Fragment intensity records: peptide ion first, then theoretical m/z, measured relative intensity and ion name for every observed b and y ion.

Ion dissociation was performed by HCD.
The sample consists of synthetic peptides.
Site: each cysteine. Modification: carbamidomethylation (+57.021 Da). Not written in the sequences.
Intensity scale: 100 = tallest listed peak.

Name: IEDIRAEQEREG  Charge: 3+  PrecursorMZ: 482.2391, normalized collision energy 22
243.1339|14% b2
358.1609|2% b3
487.7361|2% y8^2
544.2782|14% y9^2
601.7916|100% y10^2
618.2842|1% y5
666.3129|89% y11^2

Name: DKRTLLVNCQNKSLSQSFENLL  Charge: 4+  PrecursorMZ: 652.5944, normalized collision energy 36
132.1019|100% y1
244.1292|6% b2
245.1860|30% y2
413.7609|15% b7^2
470.7823|7% b8^2
501.2780|6% b4
586.6490|6% b15^3
614.8270|9% b10^2
658.3459|18% b17^3
671.8484|17% b11^2
727.4461|24% b6
735.8959|10% b12^2
779.4119|15% b13^2
826.0919|8% b21^3
826.5145|20% b7
835.9540|30% b14^2
879.4700|25% b15^2
940.5574|14% b8
943.4993|23% b16^2
987.0153|23% b17^2
1060.5494|19% b18^2
1125.0708|10% b19^2
1182.0923|7% b20^2

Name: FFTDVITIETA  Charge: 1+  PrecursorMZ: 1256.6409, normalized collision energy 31
295.1441|44% b2
396.1918|25% b3
511.2187|100% b4
610.2871|95% b5
723.3712|24% b6
824.4189|15% b7

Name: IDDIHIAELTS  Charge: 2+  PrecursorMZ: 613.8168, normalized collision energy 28
106.0499|20% y1
207.0975|79% y2
229.1183|12% b2
320.1816|4% y3
344.1452|10% b3
389.7083|2% b7^2
449.2242|2% y4
454.2296|15% b8^2
457.2293|2% b4
510.7717|14% b9^2
561.2955|39% b10^2
594.2882|25% b5
707.3723|29% b6
770.4043|3% y7
778.4094|18% b7
907.4520|100% b8
998.5153|4% y9
1020.5360|73% b9
1113.5422|5% y10
1121.5837|5% b10

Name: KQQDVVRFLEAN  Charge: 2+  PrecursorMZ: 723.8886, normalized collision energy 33
133.0608|90% y1
204.0979|44% y2
257.1608|54% b2
333.1405|8% y3
385.2194|23% b3
427.7458|13% b7^2
446.2245|3% y4
500.2463|26% b4
501.2800|15% b8^2
557.8220|31% b9^2
593.2930|5% y5
599.3148|13% b5
622.3433|77% b10^2
657.8619|51% b11^2
749.3940|33% y6
848.4625|41% y7
854.4843|10% b7
947.5309|51% y8
1001.5527|8% b8
1062.5579|54% y9
1114.6367|10% b9
1190.6165|100% y10
1243.6793|13% b10
1314.7164|5% b11
1318.6750|38% y11

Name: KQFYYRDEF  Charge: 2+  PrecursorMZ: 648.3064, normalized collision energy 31
166.0863|4% y1
257.1608|7% b2
404.2292|4% b3
501.2456|3% b7^2
565.7669|4% b8^2
566.2569|10% y4
567.2925|1% b4
729.3203|17% y5
892.3835|43% y6
1039.4520|100% y7
1167.5105|43% y8

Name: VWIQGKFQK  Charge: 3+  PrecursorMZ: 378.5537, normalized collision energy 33
147.1128|44% y1
275.1714|22% y2
286.1550|20% b2
368.2110|9% y6^2
422.2398|60% y3
424.7531|18% y7^2
517.7927|6% y8^2
550.3348|13% y4
607.3562|100% y5
735.4148|71% y6
848.4988|31% y7

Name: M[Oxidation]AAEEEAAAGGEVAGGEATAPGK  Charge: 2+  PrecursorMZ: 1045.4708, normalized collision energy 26
147.1128|4% y1
204.1343|6% y2
219.0798|18% b2
290.1169|14% b3
301.1870|100% y3
372.2242|29% y4
419.1595|26% b4
473.2718|6% y5
544.3090|17% y6
548.2021|16% b5
677.2447|17% b6
730.3730|7% y8
748.2818|24% b7
787.3945|26% y9
819.3189|35% b8
858.4316|40% y10
890.3560|26% b9
947.3775|8% b10
957.5000|22% y11
1086.5426|11% y12
1133.4415|7% b12
1143.5641|31% y13
1200.5854|100% y14
1232.5100|10% b13
1271.6227|78% y15
1303.5471|10% b14
1342.6598|52% y16
1413.6969|34% y17
1542.7395|24% y18
1671.7820|18% y19
1718.7174|6% b19
1789.7545|17% b20
1800.8246|12% y20

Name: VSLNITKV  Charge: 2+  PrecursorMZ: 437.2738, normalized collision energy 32
118.0863|14% y1
187.1077|50% b2
246.1812|58% y2
344.2236|2% y6^2
347.2289|69% y3
460.3130|26% y4
527.3188|3% b5
574.3559|58% y5
687.4399|46% y6
756.4614|11% b7
774.4720|100% y7

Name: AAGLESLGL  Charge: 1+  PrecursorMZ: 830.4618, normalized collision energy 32
132.1019|4% y1
143.0815|15% b2
189.1234|40% y2
200.1030|100% b3
302.2074|24% y3
313.1870|87% b4
389.2395|15% y4
442.2296|51% b5
518.2820|11% y5
529.2617|58% b6
642.3457|20% b7
699.3672|22% b8

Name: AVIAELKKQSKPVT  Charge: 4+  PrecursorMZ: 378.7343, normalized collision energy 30
120.0655|16% y1
171.1128|17% b2
219.1339|2% y2
284.1969|2% b3
316.1867|29% y3
394.2372|3% y7^2
410.2468|5% y11^3
444.2816|3% y4
447.9415|6% y12^3
458.2847|10% y8^2
514.8268|24% y9^2
531.3137|5% y5
579.3481|30% y10^2
597.3607|2% b6
614.8666|100% y11^2
659.3723|7% y6
671.4086|7% y12^2
787.4672|13% y7
915.5622|6% y8
1028.6462|2% y9

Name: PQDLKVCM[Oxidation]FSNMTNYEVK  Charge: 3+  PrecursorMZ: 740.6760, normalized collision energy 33
147.1128|80% y1
226.1186|100% b2
246.1812|82% y2
341.1456|80% b3
375.2238|26% y3
454.2296|62% b4
494.7332|6% b8^2
538.2871|41% y4
582.3246|24% b5
652.3301|44% y5
668.8049|6% b11^2
681.3930|24% b6
734.3251|7% b12^2
753.3777|80% y6
841.4236|8% b7
841.8704|14% b14^2
883.8992|7% y14^2
884.4182|33% y7
923.4020|7% b15^2
940.4412|20% y15^2
997.9547|23% y16^2
998.4612|44% y8
1085.4932|34% y9
1232.5616|6% y10
1379.5970|6% y11

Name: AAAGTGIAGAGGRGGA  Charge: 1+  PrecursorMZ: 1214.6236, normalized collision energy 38
143.0815|8% b2
204.0979|4% y3
214.1186|4% b3
271.1401|14% b4
360.1990|10% y4
417.2205|9% y5
429.2092|31% b6
474.2419|16% y6
542.2933|16% b7
545.2791|10% y7
602.3005|19% y8
613.3304|7% b8
670.3519|3% b9
673.3376|16% y9
741.3890|4% b10
786.4217|6% y10
843.4431|18% y11
855.4319|3% b12
944.4908|3% y12
1001.5123|8% y13
1011.5330|20% b13
1068.5544|6% b14
1072.5494|3% y14
1125.5759|10% b15
1143.5865|100% y15